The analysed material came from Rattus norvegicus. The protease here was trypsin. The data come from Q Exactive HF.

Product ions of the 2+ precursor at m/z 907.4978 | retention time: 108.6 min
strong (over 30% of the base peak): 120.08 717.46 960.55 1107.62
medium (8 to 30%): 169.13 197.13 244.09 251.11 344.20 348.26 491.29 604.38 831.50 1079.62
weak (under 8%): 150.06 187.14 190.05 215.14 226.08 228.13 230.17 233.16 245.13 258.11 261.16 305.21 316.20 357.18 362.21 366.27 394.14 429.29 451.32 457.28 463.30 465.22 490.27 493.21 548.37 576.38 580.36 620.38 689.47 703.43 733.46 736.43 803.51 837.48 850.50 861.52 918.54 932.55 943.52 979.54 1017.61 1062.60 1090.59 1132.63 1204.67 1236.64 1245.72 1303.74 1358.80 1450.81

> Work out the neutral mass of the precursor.
1812.981 Da. Working: subtract the proton mass 1.00728 from the m/z, then multiply by 2.

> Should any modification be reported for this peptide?
Yes. To report: a TMTpro tag on the N-terminus.

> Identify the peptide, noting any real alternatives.
(tmtpro)-WLLNEFPVFITM
Conf.: 99%
Not ruled out: none close

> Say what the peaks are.
150.06 is y1 +M, 251.11 is y2 +T, 491.29 is b1 +(tmtpro)-W, 604.38 is b2 +L, 717.46 is b3 +L, 831.50 is b4 +N, 960.55 is b5 +E, 1107.62 is b6 +F, 1204.67 is b7 +P, 1303.74 is b8 +V, 1450.81 is b9 +F, 943.52 is b5-17, 1090.59 is b6-17, 463.30 is a1, 576.38 is a2, 689.47 is a3, 803.51 is a4, 932.55 is a5, 1079.62 is a6, 169.13 is int. PV-28, 187.14 is int. IT-28, 197.13 is int. PV, 215.14 is int. IT, 226.08 is int. NE-18, 228.13 is int. LN, 233.16 is int. FI-28, 244.09 is int. NE, 245.13 is int. FP, 261.16 is int. FI, 344.20 is int. FPV, 357.18 is int. LNE, 362.21 is int. FIT, 457.28 is int. PVFI, 120.08 is imm(F), 305.21 is intact tag

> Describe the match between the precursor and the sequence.
A theoretical m/z of 907.4977 puts the error at +0.1 ppm.